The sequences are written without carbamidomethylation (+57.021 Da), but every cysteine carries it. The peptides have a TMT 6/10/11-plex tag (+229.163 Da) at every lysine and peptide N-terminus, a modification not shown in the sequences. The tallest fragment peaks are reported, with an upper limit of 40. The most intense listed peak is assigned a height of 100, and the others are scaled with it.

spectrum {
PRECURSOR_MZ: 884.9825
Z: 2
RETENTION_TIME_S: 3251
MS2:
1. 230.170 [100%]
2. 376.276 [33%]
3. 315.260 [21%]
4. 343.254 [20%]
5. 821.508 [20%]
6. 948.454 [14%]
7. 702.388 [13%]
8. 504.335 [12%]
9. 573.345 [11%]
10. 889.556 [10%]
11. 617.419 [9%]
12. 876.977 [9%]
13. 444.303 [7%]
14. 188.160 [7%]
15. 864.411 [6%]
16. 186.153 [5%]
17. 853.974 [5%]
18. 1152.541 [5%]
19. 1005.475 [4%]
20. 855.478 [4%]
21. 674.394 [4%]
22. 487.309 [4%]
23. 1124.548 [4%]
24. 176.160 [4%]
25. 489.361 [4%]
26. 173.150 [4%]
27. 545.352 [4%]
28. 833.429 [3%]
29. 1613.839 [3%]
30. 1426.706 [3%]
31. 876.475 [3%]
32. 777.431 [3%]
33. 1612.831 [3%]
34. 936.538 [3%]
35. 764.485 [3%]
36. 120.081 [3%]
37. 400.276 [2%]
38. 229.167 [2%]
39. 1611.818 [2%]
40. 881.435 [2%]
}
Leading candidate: ITEEMDGFLQK (very high, 99%)
Mods: only the fixed ones | Elemental formula: C73[13C]8H131N15[15N]2O24S | Precursor mass error: +1.2 ppm | Backbone bonds with an ion: 10 of 10 | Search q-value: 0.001 | Protein's organism: Mus musculus | Neutral mass: 1767.950 Da | Order not fixed by the main ion series: none
Marked peaks:
120.081 → immonium F
230.170 → cleaved tag
315.260 → a1
343.254 → b1
376.276 → y1
444.303 → b2
487.309 → y2-NH3
504.335 → y2
545.352 → a3
573.345 → b3
617.419 → y3
674.394 → a4
702.388 → b4
764.485 → y4
821.508 → y5
833.429 → b5
876.475 → prec-NH3^2+
936.538 → y6
948.454 → b6
1005.475 → b7
1124.548 → a8
1152.541 → b8
1426.706 → y10

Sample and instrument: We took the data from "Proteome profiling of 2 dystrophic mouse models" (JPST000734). Taxonomy: Mus musculus. For digestion, trypsin was used. Mass spectrometer: Q Exactive. Fragmentation method: HCD.